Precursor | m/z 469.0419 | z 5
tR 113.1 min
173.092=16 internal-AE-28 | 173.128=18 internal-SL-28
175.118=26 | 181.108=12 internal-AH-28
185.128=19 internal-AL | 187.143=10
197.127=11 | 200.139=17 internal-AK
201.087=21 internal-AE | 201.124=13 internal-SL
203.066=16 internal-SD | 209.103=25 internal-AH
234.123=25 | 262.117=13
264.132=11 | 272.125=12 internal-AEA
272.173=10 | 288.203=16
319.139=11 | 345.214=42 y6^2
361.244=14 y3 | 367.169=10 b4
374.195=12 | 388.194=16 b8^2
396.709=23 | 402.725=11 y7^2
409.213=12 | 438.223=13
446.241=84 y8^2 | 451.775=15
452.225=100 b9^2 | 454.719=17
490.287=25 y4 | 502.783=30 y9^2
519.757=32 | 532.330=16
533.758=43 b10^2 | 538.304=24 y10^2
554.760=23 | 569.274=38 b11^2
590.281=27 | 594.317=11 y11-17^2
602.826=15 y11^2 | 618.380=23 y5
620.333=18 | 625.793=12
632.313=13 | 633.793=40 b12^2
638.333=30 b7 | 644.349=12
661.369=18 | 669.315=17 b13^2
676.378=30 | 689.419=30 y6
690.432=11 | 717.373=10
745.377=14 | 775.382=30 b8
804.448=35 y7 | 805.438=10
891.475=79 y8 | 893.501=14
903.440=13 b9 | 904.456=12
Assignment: SAAHASLHQYAEALSDAKETIK [99%]
Modifications: none | Formula: C101H161N29O35 | Calculated monoisotopic mass: 2340.1710 Da | Error: +0.9 ppm | Backbone bonds with an ion: 14 of 21 | Neutral mass: 2340.173 Da

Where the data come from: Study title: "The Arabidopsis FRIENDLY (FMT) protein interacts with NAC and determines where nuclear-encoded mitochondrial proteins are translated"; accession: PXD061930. The sample under study is from Arabidopsis thaliana. Sample conditions: material: seedlings; time: 8 days growth, 6 h biotin labelling; medium: liquid medium; extract: streptavidin-purified biotinylated proteins, on-bead trypsin digest. Enzymatic digestion was performed using trypsin. MS/MS acquired on Q Exactive Plus.